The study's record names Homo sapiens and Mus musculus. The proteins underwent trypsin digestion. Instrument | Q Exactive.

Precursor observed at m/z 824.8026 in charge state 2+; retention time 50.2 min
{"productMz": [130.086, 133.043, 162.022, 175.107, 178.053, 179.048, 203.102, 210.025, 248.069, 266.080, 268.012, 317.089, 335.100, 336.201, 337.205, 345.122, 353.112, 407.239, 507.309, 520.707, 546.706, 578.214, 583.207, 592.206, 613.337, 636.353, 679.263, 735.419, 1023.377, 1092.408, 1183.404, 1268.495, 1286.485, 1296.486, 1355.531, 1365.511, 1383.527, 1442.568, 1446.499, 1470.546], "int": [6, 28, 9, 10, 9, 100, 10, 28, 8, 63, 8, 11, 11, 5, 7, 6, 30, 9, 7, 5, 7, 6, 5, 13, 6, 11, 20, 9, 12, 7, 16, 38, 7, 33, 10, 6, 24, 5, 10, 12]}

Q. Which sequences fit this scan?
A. {"TTC(+57.02)C(+57.02)RPSC(+57.02)C(+57.02)ISSC(+57.02)": "99%"}

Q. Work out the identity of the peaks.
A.
179.048	y1
266.080	y2
1268.495	a10
1296.486	b10
353.112	y3
133.043	C(cam) immonium
1383.527	b11
679.263	b5
1183.404	b9
592.206	b9²⁺
1470.546	b12
1023.377	b8
335.100	y3-H2O
175.107	a2
1446.499	y11
203.102	b2
1355.531	a11
248.069	y2-H2O
1286.485	y10
1365.511	b11-H2O
345.122	b3-H2O
578.214	int(TC(+57.02)C(+57.02)R)
1442.568	a12
583.207	b9-H2O²⁺

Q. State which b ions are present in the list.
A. b2, b5, b8, b9, b10, b11 and b12.

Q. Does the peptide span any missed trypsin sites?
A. Zero.